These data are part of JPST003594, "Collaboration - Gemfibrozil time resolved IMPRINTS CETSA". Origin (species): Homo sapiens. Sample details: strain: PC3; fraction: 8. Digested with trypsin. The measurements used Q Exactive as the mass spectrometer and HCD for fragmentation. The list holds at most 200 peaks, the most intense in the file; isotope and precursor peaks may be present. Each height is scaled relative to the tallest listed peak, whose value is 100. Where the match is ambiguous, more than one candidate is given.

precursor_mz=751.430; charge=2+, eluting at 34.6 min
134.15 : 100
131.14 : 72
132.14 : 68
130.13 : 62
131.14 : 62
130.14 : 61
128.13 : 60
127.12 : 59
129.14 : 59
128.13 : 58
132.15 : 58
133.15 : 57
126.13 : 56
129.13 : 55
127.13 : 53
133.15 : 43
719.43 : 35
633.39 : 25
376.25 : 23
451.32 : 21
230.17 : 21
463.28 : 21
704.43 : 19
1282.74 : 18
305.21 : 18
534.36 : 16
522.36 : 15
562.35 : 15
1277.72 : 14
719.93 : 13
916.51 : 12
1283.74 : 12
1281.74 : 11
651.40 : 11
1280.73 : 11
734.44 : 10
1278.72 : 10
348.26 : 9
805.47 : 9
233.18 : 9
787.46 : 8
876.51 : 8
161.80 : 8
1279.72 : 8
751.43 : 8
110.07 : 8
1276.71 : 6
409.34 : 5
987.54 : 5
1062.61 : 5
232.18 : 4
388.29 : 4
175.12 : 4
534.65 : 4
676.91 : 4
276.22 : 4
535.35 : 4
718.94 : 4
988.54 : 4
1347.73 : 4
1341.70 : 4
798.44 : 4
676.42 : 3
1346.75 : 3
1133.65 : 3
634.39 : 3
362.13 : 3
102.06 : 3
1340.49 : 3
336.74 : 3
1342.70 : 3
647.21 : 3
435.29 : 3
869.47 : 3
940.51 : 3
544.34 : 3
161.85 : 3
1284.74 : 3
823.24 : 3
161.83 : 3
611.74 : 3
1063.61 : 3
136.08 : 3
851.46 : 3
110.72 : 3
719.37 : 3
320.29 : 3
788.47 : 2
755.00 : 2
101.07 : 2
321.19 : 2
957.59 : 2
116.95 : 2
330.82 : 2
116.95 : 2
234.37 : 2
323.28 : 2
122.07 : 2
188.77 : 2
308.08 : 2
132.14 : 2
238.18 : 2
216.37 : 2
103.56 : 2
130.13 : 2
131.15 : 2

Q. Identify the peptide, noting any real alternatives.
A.
* [TMTpro]-ASVAAM[Oxidation]EAK[TMTpro]	secure, 99%

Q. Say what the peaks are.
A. [(134.15, "reporter ion"), (131.14, "reporter ion"), (132.14, "reporter ion"), (130.13, "reporter ion"), (131.14, "reporter ion"), (130.14, "reporter ion"), (128.13, "reporter ion"), (127.12, "reporter ion"), (129.14, "reporter ion"), (128.13, "reporter ion"), (132.15, "reporter ion"), (133.15, "reporter ion"), (126.13, "reporter ion"), (129.13, "reporter ion"), (127.13, "reporter ion"), (133.15, "reporter ion"), (719.43, "parent-CH4SO++"), (633.39, "b4"), (376.25, "b1"), (451.32, "y1"), (463.28, "b2"), (704.43, "b5"), (305.21, "intact tag"), (534.36, "a3"), (522.36, "y2"), (562.35, "b3"), (719.93, "parent-CH4SO++ iso1"), (916.51, "b7-CH4SO"), (651.40, "y3"), (734.44, "y4-CH4SO"), (348.26, "a1"), (805.47, "y5-CH4SO"), (787.46, "b6-CH4SO"), (876.51, "y6-CH4SO"), (751.43, "parent++"), (987.54, "b8-CH4SO"), (1062.61, "y8-CH4SO"), (535.35, "a3 iso1"), (988.54, "b8-CH4SO iso1"), (798.44, "y4"), (634.39, "b4 iso1"), (102.06, "Imm-E"), (435.29, "a2"), (869.47, "y5"), (940.51, "y6"), (544.34, "b3-H2O"), (1063.61, "y8-CH4SO iso1"), (851.46, "b6"), (788.47, "b6-CH4SO iso1"), (132.14, "reporter ion"), (130.13, "reporter ion"), (131.15, "reporter ion")]

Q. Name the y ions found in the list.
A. y1, y2, y3, y4, y5 and y6.

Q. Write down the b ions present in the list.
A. b1, b2, b3, b4, b5 and b6.

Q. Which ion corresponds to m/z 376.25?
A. mz=376.25; ion=b1; description=the first residue (A), charge 1+